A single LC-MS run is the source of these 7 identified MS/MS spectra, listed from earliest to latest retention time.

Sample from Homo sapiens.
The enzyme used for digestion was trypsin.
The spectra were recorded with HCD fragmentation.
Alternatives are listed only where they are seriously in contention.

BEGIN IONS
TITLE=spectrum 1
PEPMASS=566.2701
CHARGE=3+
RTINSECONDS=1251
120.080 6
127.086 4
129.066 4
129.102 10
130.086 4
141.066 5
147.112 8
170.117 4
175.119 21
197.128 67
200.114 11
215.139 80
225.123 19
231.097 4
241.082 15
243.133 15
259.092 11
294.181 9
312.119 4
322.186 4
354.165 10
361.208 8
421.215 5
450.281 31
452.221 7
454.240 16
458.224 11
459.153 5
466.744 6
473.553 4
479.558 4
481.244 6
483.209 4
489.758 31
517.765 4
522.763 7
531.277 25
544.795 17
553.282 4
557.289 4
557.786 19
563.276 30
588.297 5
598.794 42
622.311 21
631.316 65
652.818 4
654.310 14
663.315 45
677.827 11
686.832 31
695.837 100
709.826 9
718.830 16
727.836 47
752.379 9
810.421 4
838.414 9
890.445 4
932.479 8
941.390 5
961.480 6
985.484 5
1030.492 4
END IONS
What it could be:
1. ELEEAM[+15.9949]AGERDKFR | 99%
Intensity explained: 66%
Labelled peaks:
| m/z | ion |
|---|---|
| 120.080 | immonium F |
| 129.066 | internal AG |
| 175.119 | y1 |
| 215.139 | a2 |
| 225.123 | b2-18 |
| 231.097 | internal EE-28 |
| 241.082 | internal EE-18 |
| 243.133 | b2 |
| 259.092 | internal EE |
| 322.186 | y2 |
| 354.165 | b3-18 |
| 361.208 | y5(2+) |
| 450.281 | y3 |
| 454.240 | y7(2+) |
| 481.244 | y8-17(2+) |
| 483.209 | b4-18 |
| 489.758 | y8(2+) |
| 531.277 | y9-64(2+) |
| 563.276 | y9(2+) |
| 598.794 | y10(2+) |
| 631.316 | y11-64(2+) |
| 654.310 | y11-18(2+) |
| 663.315 | y11(2+) |
| 695.837 | y12-64(2+) |
| 718.830 | y12-18(2+) |
| 727.836 | y12(2+) |
| 890.445 | y7-17 |
| 961.480 | y8-17 |

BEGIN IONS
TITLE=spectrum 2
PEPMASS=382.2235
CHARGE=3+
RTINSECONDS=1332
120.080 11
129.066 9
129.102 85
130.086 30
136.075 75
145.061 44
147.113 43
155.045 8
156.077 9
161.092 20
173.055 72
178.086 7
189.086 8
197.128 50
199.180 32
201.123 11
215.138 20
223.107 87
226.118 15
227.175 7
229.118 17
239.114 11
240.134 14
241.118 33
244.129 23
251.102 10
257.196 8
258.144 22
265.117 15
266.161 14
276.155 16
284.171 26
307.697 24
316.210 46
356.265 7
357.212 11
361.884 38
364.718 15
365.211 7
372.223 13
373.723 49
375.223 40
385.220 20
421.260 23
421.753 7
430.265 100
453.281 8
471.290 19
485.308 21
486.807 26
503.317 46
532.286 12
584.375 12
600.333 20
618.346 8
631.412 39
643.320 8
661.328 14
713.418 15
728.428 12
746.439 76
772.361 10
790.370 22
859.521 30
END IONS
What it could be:
1. [+43.0058]-EILDKKVEK | 99%
Intensity explained: 62%
Labelled peaks:
| m/z | ion |
|---|---|
| 129.102 | y1-18 |
| 130.086 | y1-17 |
| 145.061 | a1 |
| 147.113 | y1 |
| 173.055 | b1 |
| 199.180 | internal IL-28 |
| 201.123 | internal LD-28 |
| 227.175 | internal IL |
| 229.118 | internal LD |
| 244.129 | internal DK |
| 257.196 | internal KK |
| 258.144 | a2 |
| 276.155 | y2 |
| 307.697 | y5-17(2+) |
| 316.210 | y5(2+) |
| 356.265 | internal KKV |
| 357.212 | y3-18 |
| 364.718 | y6-18(2+) |
| 365.211 | y6-17(2+) |
| 372.223 | internal DKK |
| 373.723 | y6(2+) |
| 375.223 | y3 |
| 421.260 | y7-18(2+) |
| 421.753 | y7-17(2+) |
| 430.265 | y7(2+) |
| 471.290 | internal DKKV |
| 485.308 | y4-18 |
| 486.807 | y8(2+) |
| 503.317 | y4 |
| 631.412 | y5 |
| 728.428 | y6-18 |
| 746.439 | y6 |
| 859.521 | y7 |

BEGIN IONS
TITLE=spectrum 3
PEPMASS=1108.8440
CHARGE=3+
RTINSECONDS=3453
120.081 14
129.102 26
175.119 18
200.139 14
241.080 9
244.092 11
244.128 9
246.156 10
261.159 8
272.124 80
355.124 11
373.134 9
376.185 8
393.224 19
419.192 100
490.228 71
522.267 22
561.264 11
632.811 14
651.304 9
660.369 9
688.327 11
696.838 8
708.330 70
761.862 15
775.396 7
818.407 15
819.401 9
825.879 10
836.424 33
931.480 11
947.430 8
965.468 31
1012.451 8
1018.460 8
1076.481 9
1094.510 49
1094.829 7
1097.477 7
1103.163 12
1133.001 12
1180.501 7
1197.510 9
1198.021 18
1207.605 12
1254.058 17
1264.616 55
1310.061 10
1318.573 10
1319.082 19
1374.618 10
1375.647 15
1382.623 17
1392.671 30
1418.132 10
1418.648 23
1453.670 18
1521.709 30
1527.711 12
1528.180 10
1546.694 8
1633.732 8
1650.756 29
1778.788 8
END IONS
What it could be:
1. [+43.0058]-DIFAAKELENEENQEEQGLEEKGEEFAR | 99%
Intensity explained: 84%
Labelled peaks:
| m/z | ion |
|---|---|
| 120.081 | immonium F |
| 175.119 | y1 |
| 200.139 | internal AK |
| 244.092 | internal EN |
| 244.128 | a2 |
| 246.156 | y2 |
| 261.159 | internal IF |
| 272.124 | b2 |
| 355.124 | internal ENE-18 |
| 373.134 | internal ENE |
| 393.224 | y3 |
| 419.192 | b3 |
| 490.228 | b4 |
| 522.267 | y4 |
| 561.264 | b5 |
| 632.811 | y11(2+) |
| 651.304 | y5 |
| 688.327 | y12-17(2+) |
| 696.838 | y12(2+) |
| 708.330 | y6 |
| 818.407 | b7 |
| 819.401 | y7-17 |
| 825.879 | y14(2+) |
| 836.424 | y7 |
| 931.480 | b8 |
| 965.468 | y8 |
| 1094.510 | y9 |
| 1103.163 | parent-17(3+) |
| 1133.001 | y19(2+) |
| 1197.510 | y20(2+) |
| 1198.021 | y20(2+) 13C |
| 1207.605 | y10 |
| 1254.058 | y21(2+) |
| 1264.616 | y11 |
| 1310.061 | y22-17(2+) |
| 1318.573 | y22(2+) |
| 1319.082 | y22(2+) 13C |
| 1375.647 | y12-17 |
| 1382.623 | y23(2+) |
| 1392.671 | y12 |
| 1418.132 | y24(2+) |
| 1453.670 | y25(2+) |
| 1521.709 | y13 |
| 1546.694 | b13 |
| 1633.732 | y14-17 |
| 1650.756 | y14 |

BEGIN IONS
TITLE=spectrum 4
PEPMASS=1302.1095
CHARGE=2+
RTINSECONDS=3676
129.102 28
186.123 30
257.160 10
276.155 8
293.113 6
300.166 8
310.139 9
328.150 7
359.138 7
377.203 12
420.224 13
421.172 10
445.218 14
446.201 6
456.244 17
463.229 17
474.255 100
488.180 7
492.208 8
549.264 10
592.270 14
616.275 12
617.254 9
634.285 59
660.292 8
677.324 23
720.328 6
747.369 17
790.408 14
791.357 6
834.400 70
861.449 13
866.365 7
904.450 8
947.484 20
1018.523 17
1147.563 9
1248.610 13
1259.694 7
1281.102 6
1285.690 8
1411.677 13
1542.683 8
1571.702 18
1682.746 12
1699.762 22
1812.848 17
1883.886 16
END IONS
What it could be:
1. [+43.0058]-AGKYEQAIQC[+57.0215]YTEAISLC[+57.0215]PTEK | 99%
Intensity explained: 84%
Labelled peaks:
| m/z | ion |
|---|---|
| 129.102 | y1-18 |
| 186.123 | internal GK |
| 276.155 | y2 |
| 293.113 | internal YE |
| 300.166 | b3 |
| 310.139 | internal PTE-18 |
| 328.150 | internal PTE |
| 359.138 | internal C[+57.0215]PT |
| 377.203 | y3 |
| 421.172 | internal YEQ |
| 445.218 | b4-18 |
| 446.201 | b4-17 |
| 456.244 | y4-18 |
| 463.229 | b4 |
| 474.255 | y4 |
| 488.180 | internal C[+57.0215]PTE |
| 492.208 | internal YEQA |
| 549.264 | internal KYEQ |
| 592.270 | b5 |
| 616.275 | y5-18 |
| 617.254 | y5-17 |
| 634.285 | y5 |
| 720.328 | b6 |
| 747.369 | y6 |
| 834.400 | y7 |
| 904.450 | b8 |
| 947.484 | y8 |
| 1018.523 | y9 |
| 1147.563 | y10 |
| 1248.610 | y11 |
| 1411.677 | y12 |
| 1571.702 | y13 |
| 1682.746 | y14-17 |
| 1699.762 | y14 |
| 1812.848 | y15 |
| 1883.886 | y16 |

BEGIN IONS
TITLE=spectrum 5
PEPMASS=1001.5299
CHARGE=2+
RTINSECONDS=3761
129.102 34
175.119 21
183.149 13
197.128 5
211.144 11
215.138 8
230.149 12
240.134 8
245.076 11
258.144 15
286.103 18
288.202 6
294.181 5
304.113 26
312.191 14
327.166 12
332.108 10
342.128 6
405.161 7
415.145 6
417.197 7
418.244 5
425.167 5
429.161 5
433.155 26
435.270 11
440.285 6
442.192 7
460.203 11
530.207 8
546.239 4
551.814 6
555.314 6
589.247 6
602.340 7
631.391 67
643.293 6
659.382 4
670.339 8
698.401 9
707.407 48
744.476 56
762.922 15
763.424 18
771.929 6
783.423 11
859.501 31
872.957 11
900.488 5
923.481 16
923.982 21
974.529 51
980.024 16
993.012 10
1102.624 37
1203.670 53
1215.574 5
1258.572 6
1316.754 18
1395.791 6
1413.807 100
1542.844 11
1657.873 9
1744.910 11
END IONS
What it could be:
1. [+43.0058]-ITSDEPLTKDDIPVFLR | 99%
Intensity explained: 92%
Labelled peaks:
| m/z | ion |
|---|---|
| 129.102 | a1 |
| 175.119 | y1 |
| 183.149 | internal PL-28 |
| 197.128 | internal PV |
| 211.144 | internal PL |
| 215.138 | internal LT |
| 230.149 | a2 |
| 240.134 | b2-18 |
| 245.076 | internal DE |
| 258.144 | b2 |
| 286.103 | internal TSD-18 |
| 288.202 | y2 |
| 294.181 | internal PLT-18 |
| 304.113 | internal TSD |
| 312.191 | internal PLT |
| 327.166 | b3-18 |
| 332.108 | internal SDE |
| 342.128 | internal DEP |
| 418.244 | y3-17 |
| 429.161 | internal SDEP |
| 433.155 | internal TSDE |
| 435.270 | y3 |
| 440.285 | internal PLTK |
| 442.192 | b4-18 |
| 460.203 | b4 |
| 551.814 | y9(2+) |
| 555.314 | internal PLTKD |
| 589.247 | b5 |
| 602.340 | y10(2+) |
| 631.391 | y5 |
| 670.339 | internal PLTKDD |
| 698.401 | y12-18(2+) |
| 707.407 | y12(2+) |
| 744.476 | y6 |
| 762.922 | y13-18(2+) |
| 763.424 | y13-18(2+) 13C |
| 771.929 | y13(2+) |
| 859.501 | y7 |
| 872.957 | y15(2+) |
| 923.481 | y16(2+) |
| 923.982 | y16(2+) 13C |
| 974.529 | y8 |
| 993.012 | parent-17(2+) |
| 1102.624 | y9 |
| 1203.670 | y10 |
| 1258.572 | b11 |
| 1316.754 | y11 |
| 1395.791 | y12-18 |
| 1413.807 | y12 |
| 1542.844 | y13 |
| 1657.873 | y14 |
| 1744.910 | y15 |

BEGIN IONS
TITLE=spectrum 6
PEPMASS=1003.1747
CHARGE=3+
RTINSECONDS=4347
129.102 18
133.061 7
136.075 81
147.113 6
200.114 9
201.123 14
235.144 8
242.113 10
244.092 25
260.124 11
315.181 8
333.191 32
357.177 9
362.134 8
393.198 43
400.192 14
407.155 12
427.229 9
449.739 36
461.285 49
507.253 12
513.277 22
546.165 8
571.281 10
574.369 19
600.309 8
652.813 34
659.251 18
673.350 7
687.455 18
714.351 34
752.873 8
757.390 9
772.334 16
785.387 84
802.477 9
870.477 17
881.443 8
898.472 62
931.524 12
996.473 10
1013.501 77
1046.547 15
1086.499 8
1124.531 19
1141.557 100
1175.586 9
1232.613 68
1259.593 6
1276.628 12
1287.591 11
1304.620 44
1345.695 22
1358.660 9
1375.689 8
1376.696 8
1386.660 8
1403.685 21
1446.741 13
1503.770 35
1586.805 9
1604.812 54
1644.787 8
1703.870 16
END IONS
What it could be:
1. [+43.0058]-RAEISNAIDQYVTGTIGEDEDLIKWK | 99%
Intensity explained: 93%
Labelled peaks:
| m/z | ion |
|---|---|
| 129.102 | y1-18 |
| 136.075 | immonium Y |
| 147.113 | y1 |
| 200.114 | b1 |
| 201.123 | internal IS |
| 242.113 | internal TGT-18 |
| 244.092 | internal DQ |
| 260.124 | internal TGT |
| 315.181 | y2-18 |
| 333.191 | y2 |
| 357.177 | internal IDQ |
| 393.198 | b7(2+) |
| 400.192 | b3 |
| 407.155 | internal DQY |
| 449.739 | b8(2+) |
| 461.285 | y3 |
| 507.253 | b9(2+) |
| 513.277 | b4 |
| 571.281 | b10(2+) |
| 574.369 | y4 |
| 600.309 | b5 |
| 652.813 | b11(2+) |
| 673.350 | y11(2+) |
| 687.455 | y5 |
| 714.351 | b6 |
| 752.873 | b13(2+) |
| 757.390 | a7 |
| 785.387 | b7 |
| 802.477 | y6 |
| 870.477 | a8 |
| 881.443 | b8-17 |
| 898.472 | b8 |
| 931.524 | y7 |
| 996.473 | b9-17 |
| 1013.501 | b9 |
| 1046.547 | y8 |
| 1124.531 | b10-17 |
| 1141.557 | b10 |
| 1175.586 | y9 |
| 1232.613 | y10 |
| 1276.628 | a11 |
| 1287.591 | b11-17 |
| 1304.620 | b11 |
| 1345.695 | y11 |
| 1375.689 | a12 |
| 1376.696 | a12 13C |
| 1386.660 | b12-17 |
| 1403.685 | b12 |
| 1446.741 | y12 |
| 1503.770 | y13 |
| 1586.805 | y14-18 |
| 1604.812 | y14 |
| 1644.787 | b15-18 |
| 1703.870 | y15 |

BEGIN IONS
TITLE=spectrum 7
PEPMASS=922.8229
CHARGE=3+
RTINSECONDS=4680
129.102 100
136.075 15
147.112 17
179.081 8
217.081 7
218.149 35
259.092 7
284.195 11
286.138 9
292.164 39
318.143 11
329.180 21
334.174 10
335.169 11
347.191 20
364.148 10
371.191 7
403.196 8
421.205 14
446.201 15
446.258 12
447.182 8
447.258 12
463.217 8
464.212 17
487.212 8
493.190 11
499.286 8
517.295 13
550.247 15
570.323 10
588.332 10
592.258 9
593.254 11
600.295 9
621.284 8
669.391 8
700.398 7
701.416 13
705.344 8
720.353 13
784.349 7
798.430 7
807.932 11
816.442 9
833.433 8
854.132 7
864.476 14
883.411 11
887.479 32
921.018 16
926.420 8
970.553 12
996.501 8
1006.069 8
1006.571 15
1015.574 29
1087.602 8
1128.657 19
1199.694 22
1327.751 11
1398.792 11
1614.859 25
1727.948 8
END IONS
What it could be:
1. [+43.0058]-YKEEYAVLISEAQAIKADLAAVEAK | 99%
Intensity explained: 82%
Labelled peaks:
| m/z | ion |
|---|---|
| 129.102 | y1-18 |
| 136.075 | immonium Y |
| 147.112 | y1 |
| 179.081 | a1 |
| 217.081 | internal SE |
| 218.149 | y2 |
| 259.092 | internal EE |
| 284.195 | internal AVL |
| 318.143 | b2-17 |
| 329.180 | y3-18 |
| 334.174 | internal YAV |
| 335.169 | b2 |
| 347.191 | y3 |
| 364.148 | internal EYA |
| 371.191 | internal ADLA |
| 446.201 | b3-18 |
| 446.258 | y4 |
| 447.182 | b3-17 |
| 447.258 | internal YAVL |
| 463.217 | internal EYAV |
| 464.212 | b3 |
| 493.190 | internal EEYA |
| 499.286 | y5-18 |
| 517.295 | y5 |
| 550.247 | internal KEEY |
| 570.323 | y6-18 |
| 588.332 | y6 |
| 593.254 | b4 |
| 701.416 | y7 |
| 720.353 | b12(2+) |
| 798.430 | y8-18 |
| 807.932 | y16(2+) |
| 816.442 | y8 |
| 854.132 | y24(3+) |
| 864.476 | y17(2+) |
| 887.479 | y9 |
| 921.018 | y18(2+) |
| 926.420 | b7 |
| 970.553 | y19(2+) |
| 1006.069 | y20(2+) |
| 1006.571 | y20(2+) 13C |
| 1015.574 | y10 |
| 1087.602 | y21(2+) |
| 1128.657 | y11 |
| 1199.694 | y12 |
| 1327.751 | y13 |
| 1398.792 | y14 |
| 1614.859 | y16 |
| 1727.948 | y17 |